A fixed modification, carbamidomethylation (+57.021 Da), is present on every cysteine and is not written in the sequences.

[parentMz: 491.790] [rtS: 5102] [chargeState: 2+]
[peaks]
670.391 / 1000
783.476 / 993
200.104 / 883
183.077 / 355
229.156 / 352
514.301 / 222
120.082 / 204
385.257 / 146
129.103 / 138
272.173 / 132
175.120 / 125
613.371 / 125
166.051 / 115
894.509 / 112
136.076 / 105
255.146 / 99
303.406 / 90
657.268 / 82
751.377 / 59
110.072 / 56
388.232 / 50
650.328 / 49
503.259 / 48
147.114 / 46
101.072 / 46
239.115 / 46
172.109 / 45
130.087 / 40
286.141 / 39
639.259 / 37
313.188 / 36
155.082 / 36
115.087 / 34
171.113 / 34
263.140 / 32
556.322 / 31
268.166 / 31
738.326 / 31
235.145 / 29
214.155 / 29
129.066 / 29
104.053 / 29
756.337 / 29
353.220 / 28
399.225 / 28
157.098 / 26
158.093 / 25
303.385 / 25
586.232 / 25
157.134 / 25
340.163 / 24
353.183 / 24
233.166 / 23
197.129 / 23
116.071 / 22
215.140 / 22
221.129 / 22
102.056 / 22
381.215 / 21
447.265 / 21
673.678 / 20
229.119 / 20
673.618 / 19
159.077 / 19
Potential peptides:
1) AQIGVEIPR: 99%
Mods: none
Bonds covered: 7 of 8
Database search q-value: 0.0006
Observed mass: 981.565 Da
Residues whose order the peaks leave open: A1-Q2
Fragment annotation: 101.072 Imm-Q | 102.056 Imm-E | 129.103 internal GV-CO | 157.098 internal GV | 158.093 y1-NH3 | 171.113 internal IG | 172.109 a2 | 175.120 y1 | 183.077 b2-NH3 | 200.104 b2 | 229.119 internal VE | 255.146 y2-NH3 | 272.173 y2 | 286.141 internal GVE | 313.188 b3 | 353.183 b4-NH3 | 385.257 y3 | 399.225 internal IGVE | 447.265 y8-H2O++ | 514.301 y4 | 613.371 y5 | 670.391 y6 | 783.476 y7 | 894.509 y8-NH3

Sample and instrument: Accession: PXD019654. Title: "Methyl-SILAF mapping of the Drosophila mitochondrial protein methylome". Sample organism: Drosophila melanogaster. Protease used: trypsin. Spectra were acquired by HCD fragmentation.